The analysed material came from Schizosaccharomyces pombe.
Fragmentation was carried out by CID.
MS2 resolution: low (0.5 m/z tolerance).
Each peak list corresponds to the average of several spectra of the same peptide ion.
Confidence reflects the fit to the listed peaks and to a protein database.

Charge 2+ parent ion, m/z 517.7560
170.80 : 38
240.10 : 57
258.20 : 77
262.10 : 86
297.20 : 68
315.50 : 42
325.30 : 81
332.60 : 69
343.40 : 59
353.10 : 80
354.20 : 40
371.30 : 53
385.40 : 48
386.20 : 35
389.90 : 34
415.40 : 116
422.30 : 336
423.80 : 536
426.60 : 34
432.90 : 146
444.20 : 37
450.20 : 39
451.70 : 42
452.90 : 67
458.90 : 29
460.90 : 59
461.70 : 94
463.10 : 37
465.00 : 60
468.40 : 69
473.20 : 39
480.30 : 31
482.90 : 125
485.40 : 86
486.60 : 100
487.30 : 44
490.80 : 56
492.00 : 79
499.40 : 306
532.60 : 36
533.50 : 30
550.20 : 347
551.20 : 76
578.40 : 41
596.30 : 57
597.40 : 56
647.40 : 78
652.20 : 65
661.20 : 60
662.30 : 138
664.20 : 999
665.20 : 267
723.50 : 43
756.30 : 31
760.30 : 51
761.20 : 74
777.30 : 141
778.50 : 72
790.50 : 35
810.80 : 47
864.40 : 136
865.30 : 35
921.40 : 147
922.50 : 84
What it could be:
1. IGSINQC(cam)SR | confident, 99%
Modified residues: carbamidomethylation on C7 | Molecular formula: C40H71N15O15S | Calculated monoisotopic mass: 1033.4975 Da | Bonds covered: 7 of 8 | Protein match: U3 small nucleolar RNA-associated protein 10 (utp10, O60179) | Species: Schizosaccharomyces pombe | Order taken from the database: S8-R9
Explained peaks: 240.10 -> b3-H2O, 258.20 -> b3, 262.10 -> y2, 332.60 -> y5 2+, 353.10 -> b4-H2O, 371.30 -> b4, 422.30 -> y3, 423.80 -> y7-H2O 2+, 432.90 -> y7 2+, 461.70 -> y8 2+, 485.40 -> b5, 550.20 -> y4, 551.20 -> y4 M+1, 596.30 -> b6-NH3, 664.20 -> y5, 665.20 -> y5 M+1, 756.30 -> b7-NH3, 760.30 -> y6-NH3, 777.30 -> y6, 864.40 -> y7, 865.30 -> y7 M+1, 921.40 -> y8, 922.50 -> y8 M+1